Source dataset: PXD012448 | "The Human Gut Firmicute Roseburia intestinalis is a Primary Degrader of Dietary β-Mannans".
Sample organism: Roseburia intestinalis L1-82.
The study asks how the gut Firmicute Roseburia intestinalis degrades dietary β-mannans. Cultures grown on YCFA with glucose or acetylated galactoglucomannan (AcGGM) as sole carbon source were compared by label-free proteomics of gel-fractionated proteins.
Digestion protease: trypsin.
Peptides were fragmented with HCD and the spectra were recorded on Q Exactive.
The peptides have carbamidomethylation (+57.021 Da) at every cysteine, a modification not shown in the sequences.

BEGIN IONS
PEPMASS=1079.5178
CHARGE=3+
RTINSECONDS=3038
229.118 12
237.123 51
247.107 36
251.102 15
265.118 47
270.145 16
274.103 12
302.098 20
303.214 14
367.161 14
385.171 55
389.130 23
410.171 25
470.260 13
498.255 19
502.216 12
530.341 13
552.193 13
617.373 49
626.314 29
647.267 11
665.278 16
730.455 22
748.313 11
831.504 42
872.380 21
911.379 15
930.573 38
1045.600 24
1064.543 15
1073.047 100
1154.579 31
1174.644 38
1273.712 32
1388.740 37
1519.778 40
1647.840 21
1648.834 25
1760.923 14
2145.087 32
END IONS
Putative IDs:
* YTYSGEDLYPATDLQMDVEDVTISNIRK - favoured
* YTYSGEDLYPATDLQMDVEDVTISNLRK - outside chance
Mass alone cannot separate the I and L versions.
Neutral mass: 3235.532 Da
Peaks accounted for under the best match: {"internal DL": 229.118, "a2": 237.123, "b2-H2O": 247.107, "internal YS": 251.102, "b2": 265.118, "internal PAT": 270.145, "internal SGE": 274.103, "internal GED": 302.098, "y2": 303.214, "internal PATD": 385.171, "internal SGED": 389.130, "b3-H2O": 410.171, "internal PATDL": 498.255, "y4": 530.341, "y5": 617.373, "internal PATDLQ": 626.314, "y6": 730.455, "y7": 831.504, "b8-H2O": 911.379, "y8": 930.573, "y9": 1045.600, "y19-NH3++": 1064.543, "y19++": 1073.047, "y20++": 1154.579, "y10": 1174.644, "y11": 1273.712, "y12": 1388.740, "y13": 1519.778, "y14": 1647.840, "y14 13C": 1648.834, "y15": 1760.923, "y19": 2145.087}